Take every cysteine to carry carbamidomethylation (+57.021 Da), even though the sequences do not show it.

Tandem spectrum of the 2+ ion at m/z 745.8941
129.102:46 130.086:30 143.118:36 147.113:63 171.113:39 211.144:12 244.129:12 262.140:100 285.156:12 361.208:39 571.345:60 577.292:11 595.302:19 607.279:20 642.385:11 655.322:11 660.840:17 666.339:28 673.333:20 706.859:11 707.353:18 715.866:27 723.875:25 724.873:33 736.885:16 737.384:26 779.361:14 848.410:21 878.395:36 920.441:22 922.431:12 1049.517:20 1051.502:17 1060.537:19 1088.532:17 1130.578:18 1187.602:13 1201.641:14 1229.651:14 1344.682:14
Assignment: VATGLGQEAAPLVDK plus a sodium ion in place of a proton (+21.982 Da), site not determined
Match probability: 90%
Protein: Apolipoprotein A-II (apoa2, A0A8C4DAE6)
Neutral mass: 1489.774 Da
Marked peaks: {"y1-18": 129.102, "y1-17": 130.086, "a2": 143.118, "y1": 147.113, "b2": 171.113, "int. PL": 211.144, "y2-18": 244.129, "y2": 262.140, "y3": 361.208, "y5": 571.345, "y6": 642.385, "y13^2": 660.840, "parent-18^2": 736.885, "parent-17^2": 737.384, "b10": 920.441, "y10": 1049.517, "b12": 1130.578, "b13": 1229.651, "b14": 1344.682}

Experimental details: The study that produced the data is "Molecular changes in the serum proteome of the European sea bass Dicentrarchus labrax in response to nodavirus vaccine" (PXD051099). Species of origin: Dicentrarchus labrax. Sample details: material: blood serum. Proteins were cut into peptides with trypsin. The peptides were measured on Orbitrap Exploris 480.